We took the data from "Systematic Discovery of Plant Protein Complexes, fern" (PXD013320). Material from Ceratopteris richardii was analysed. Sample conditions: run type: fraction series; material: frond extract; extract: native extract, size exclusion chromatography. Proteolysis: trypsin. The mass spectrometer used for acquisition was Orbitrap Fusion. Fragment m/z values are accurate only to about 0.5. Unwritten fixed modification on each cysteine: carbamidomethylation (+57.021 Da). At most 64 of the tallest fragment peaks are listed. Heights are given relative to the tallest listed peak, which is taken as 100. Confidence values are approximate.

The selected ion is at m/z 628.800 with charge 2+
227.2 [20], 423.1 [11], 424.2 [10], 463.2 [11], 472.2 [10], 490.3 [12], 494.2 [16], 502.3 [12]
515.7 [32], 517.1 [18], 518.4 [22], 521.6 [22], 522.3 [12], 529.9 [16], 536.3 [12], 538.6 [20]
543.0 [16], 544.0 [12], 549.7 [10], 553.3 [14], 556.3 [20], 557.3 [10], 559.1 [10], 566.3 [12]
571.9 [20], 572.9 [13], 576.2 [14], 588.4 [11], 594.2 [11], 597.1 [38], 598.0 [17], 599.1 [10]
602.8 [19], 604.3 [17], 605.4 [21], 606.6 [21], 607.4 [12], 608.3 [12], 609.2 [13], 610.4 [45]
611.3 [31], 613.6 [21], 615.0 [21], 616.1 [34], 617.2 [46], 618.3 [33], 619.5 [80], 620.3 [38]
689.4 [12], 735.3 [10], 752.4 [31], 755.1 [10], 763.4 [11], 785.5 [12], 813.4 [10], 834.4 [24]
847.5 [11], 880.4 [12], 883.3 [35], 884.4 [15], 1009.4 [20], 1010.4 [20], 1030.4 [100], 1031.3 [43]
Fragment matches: 423.1 y3 +EM(ox)K, 494.2 y4 +A, 752.4 y6 +EE, 883.3 y7 +M, 1030.4 y8 +F, 515.7 y8²⁺, 227.2 b2 +IL, 763.4 b6, 834.4 b7 +A, 735.3 a6 or y6-NH3, 619.5 precursor-H2O²⁺, 884.4 y7+i, 1031.3 y8+i
Sequence: ILFMEEAEM(ox)K
Chance of being right: 0.99
Modifications: oxidation on M9
Monoisotopic mass: 1255.5828 Da
Bonds covered: 5 of 9
Protein's organism: Ceratopteris richardii
Precursor neutral mass: 1255.585 Da